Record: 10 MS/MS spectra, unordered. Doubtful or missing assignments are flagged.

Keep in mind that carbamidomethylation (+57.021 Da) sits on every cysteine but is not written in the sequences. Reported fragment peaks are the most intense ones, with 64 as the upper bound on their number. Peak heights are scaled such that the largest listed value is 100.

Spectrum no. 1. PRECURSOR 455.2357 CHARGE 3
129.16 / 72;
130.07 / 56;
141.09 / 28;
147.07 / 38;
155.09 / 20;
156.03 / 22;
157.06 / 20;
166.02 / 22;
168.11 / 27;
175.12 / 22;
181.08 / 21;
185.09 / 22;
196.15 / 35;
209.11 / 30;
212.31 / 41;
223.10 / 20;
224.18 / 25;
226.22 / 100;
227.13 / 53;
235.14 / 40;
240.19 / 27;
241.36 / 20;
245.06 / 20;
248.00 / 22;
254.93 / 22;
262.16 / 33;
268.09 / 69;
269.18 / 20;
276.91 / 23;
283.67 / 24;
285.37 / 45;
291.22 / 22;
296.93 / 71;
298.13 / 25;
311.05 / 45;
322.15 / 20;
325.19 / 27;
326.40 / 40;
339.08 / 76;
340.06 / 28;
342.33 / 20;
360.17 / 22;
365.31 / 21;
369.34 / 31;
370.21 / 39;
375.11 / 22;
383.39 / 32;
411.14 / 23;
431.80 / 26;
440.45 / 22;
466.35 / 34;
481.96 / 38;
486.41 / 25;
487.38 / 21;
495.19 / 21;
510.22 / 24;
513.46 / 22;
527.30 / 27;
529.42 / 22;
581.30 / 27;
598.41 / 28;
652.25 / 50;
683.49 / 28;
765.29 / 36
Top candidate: no confident match

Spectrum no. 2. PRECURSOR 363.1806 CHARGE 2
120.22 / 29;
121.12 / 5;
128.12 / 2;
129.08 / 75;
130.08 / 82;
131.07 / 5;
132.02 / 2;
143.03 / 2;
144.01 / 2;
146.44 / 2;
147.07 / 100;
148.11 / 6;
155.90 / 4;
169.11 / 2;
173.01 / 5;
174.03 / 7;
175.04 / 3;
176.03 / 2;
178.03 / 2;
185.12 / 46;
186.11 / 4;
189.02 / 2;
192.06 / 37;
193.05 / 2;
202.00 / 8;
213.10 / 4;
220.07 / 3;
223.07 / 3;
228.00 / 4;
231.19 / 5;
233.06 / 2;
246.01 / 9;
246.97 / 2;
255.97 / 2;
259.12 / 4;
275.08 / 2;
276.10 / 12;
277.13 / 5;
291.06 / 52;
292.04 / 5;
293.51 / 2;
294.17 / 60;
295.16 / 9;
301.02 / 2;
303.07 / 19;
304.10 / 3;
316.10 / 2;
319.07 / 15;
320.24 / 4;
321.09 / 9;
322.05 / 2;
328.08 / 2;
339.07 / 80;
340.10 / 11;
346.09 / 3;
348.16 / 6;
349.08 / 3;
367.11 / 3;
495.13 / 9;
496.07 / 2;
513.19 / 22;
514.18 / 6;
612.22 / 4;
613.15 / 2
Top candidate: unassigned

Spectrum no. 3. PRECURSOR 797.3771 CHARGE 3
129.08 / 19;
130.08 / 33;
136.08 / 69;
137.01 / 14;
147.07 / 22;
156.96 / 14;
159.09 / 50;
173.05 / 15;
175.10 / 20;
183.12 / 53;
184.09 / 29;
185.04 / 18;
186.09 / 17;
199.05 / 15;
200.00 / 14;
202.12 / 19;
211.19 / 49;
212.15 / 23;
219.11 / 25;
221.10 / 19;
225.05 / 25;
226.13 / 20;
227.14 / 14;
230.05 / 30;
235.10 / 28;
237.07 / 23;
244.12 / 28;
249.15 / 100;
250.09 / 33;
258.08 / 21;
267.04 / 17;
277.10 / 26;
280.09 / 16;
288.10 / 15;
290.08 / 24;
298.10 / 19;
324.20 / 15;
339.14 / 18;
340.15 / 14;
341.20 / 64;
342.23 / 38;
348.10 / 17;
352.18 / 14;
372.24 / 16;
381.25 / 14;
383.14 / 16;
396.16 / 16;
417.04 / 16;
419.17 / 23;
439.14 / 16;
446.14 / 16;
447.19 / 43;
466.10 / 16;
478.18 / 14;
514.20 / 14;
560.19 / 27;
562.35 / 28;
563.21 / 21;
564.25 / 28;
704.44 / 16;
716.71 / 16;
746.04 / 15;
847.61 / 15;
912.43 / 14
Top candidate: no reliable match

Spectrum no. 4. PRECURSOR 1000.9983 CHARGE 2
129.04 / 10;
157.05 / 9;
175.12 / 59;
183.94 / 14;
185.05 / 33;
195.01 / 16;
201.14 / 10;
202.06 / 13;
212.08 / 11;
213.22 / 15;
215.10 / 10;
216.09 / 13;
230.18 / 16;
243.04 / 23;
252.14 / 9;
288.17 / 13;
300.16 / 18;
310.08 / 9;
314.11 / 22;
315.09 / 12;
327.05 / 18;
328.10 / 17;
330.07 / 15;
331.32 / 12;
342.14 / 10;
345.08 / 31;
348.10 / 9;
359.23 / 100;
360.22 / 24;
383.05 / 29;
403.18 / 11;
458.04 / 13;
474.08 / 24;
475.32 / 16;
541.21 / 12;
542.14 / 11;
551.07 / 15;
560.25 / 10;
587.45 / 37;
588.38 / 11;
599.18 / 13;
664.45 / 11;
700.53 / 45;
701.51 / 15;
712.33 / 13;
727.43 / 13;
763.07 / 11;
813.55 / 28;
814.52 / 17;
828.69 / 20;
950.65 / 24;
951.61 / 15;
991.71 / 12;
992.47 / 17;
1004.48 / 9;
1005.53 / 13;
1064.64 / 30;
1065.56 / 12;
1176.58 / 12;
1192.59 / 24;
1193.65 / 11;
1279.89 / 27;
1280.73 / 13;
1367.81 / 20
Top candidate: unassigned

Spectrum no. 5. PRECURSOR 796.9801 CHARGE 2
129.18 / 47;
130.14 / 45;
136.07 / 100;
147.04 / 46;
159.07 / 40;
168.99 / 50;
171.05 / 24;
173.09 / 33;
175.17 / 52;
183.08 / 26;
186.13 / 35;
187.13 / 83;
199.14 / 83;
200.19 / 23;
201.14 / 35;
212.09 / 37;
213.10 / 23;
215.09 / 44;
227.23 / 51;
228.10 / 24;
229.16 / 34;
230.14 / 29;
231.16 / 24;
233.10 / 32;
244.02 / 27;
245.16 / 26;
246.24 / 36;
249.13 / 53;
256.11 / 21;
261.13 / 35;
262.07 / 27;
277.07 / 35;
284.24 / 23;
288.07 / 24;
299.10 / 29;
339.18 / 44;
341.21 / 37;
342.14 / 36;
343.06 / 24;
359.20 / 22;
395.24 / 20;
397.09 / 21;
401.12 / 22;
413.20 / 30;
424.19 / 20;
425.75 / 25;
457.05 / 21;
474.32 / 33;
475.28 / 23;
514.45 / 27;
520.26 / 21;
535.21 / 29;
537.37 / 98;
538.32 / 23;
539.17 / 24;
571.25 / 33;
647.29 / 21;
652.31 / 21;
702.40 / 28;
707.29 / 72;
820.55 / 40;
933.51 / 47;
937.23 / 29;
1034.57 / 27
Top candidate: LLGQFTLIGIPPAPR
Confidence: 99%
Alternatives: n/a
Mods: none; Matched intensity: 25%
Fragment ions:
175.17	y(1)
199.14	a(2)
227.23	b(2)
256.11	a(3)
284.24	b(3)
395.24	b(4)-NH3
520.26	y(5)-NH3
537.37	y(5)
538.32	y(5) iso1
707.29	y(7)
820.55	y(8)
933.51	y(9)
1034.57	y(10)

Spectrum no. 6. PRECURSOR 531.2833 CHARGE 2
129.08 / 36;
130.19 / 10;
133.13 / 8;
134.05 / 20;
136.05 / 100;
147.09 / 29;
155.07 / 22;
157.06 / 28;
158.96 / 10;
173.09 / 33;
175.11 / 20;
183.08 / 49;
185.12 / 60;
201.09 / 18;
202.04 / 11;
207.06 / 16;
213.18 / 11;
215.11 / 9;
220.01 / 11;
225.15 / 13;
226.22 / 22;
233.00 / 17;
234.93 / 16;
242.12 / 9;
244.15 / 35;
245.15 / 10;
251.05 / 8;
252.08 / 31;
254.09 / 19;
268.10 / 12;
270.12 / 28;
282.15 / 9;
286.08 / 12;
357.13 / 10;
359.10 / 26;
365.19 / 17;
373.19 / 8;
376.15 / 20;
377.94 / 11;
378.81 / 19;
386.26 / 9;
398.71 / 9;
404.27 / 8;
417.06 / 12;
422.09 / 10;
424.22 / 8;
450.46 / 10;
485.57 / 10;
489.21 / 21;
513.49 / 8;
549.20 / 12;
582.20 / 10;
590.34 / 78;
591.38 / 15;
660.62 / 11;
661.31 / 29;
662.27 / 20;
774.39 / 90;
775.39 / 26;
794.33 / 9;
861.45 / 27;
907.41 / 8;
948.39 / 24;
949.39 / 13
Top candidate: ISSERSGTPK
Confidence: 99%
Alternatives: n/a
Mods: none; Matched intensity: 33%
Fragment ions:
129.08	y(1)-H2O
147.09	y(1)
173.09	a(2)
183.08	b(2)-H2O
201.09	b(2)
244.15	y(2)
270.12	b(3)-H2O
417.06	b(4)
489.21	y(5)
774.39	y(7)
775.39	y(7) iso1
861.45	y(8)
948.39	y(9)
949.39	y(9) iso1

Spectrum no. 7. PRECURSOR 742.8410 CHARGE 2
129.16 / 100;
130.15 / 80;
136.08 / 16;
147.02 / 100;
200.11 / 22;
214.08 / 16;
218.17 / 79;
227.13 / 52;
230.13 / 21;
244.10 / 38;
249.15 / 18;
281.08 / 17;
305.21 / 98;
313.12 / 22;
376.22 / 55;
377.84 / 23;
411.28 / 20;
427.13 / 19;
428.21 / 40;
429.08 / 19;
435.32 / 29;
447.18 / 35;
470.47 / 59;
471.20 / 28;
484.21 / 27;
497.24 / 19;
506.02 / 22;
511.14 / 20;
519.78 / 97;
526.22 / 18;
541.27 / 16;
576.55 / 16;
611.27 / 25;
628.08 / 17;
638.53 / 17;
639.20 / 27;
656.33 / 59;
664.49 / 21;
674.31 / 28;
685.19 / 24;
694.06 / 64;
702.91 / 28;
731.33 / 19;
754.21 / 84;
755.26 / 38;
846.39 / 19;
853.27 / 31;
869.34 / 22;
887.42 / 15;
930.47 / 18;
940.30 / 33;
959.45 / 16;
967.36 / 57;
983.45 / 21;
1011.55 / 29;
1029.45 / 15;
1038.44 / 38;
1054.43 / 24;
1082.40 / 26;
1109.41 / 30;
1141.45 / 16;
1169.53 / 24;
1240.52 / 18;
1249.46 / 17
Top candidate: unknown

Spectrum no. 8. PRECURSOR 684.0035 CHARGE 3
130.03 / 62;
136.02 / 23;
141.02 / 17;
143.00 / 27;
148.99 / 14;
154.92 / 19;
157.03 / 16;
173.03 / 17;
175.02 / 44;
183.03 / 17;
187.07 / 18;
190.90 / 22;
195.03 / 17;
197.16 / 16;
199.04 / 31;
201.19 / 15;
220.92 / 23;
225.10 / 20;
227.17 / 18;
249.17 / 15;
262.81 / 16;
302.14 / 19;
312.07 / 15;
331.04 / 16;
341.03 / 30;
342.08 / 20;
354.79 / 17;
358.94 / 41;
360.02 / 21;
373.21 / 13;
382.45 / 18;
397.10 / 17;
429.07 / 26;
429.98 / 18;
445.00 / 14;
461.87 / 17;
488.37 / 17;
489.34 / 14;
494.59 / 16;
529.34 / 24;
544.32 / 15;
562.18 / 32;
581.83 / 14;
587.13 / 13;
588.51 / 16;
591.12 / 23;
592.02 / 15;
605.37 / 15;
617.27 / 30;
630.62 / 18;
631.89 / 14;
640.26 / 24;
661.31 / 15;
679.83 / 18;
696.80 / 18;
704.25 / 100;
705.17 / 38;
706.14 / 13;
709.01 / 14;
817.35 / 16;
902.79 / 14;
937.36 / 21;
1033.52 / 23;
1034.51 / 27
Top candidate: unassigned

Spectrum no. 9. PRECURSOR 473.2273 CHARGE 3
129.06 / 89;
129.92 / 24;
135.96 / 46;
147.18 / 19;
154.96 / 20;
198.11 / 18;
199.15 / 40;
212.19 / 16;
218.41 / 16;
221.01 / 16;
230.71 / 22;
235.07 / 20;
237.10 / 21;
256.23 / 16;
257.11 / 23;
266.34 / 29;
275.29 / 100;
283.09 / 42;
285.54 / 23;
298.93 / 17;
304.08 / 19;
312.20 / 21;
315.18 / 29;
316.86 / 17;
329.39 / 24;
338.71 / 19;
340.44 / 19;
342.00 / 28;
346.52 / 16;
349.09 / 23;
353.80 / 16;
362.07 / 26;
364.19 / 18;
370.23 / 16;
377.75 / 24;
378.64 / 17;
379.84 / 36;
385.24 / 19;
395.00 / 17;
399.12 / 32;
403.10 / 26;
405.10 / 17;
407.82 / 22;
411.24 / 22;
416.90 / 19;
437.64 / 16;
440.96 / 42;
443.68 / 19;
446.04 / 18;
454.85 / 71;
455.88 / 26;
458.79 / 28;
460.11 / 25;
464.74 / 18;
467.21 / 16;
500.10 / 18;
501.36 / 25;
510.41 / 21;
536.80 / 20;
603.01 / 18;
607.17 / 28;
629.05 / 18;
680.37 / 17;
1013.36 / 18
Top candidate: no peptide assigned

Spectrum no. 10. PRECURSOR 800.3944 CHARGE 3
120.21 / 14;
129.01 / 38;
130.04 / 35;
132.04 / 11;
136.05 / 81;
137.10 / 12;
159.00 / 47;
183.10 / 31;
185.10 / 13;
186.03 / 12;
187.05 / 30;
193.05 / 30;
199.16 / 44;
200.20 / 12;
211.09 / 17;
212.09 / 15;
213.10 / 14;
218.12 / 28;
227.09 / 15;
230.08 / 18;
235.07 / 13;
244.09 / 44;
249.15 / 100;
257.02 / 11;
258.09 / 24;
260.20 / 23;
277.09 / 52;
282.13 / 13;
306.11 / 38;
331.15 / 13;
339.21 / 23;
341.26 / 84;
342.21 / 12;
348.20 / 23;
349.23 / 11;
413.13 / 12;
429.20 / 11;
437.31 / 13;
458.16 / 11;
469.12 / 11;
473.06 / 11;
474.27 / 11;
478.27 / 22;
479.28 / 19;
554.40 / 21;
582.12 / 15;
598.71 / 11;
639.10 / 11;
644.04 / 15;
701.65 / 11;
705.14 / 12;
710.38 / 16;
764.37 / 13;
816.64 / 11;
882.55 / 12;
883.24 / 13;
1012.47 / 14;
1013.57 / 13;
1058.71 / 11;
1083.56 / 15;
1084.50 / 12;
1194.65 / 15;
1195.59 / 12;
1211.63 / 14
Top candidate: no peptide assigned

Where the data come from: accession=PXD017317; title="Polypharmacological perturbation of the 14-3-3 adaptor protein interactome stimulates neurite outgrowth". The sample analysed here came from Rattus norvegicus. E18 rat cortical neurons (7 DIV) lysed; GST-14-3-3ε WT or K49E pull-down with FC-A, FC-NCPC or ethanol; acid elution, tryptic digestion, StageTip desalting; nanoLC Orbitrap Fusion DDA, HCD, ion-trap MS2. The peptides come from proteins digested with trypsin. The data come from Orbitrap Fusion. Fragment masses are of low resolution, good to about 0.5 m/z.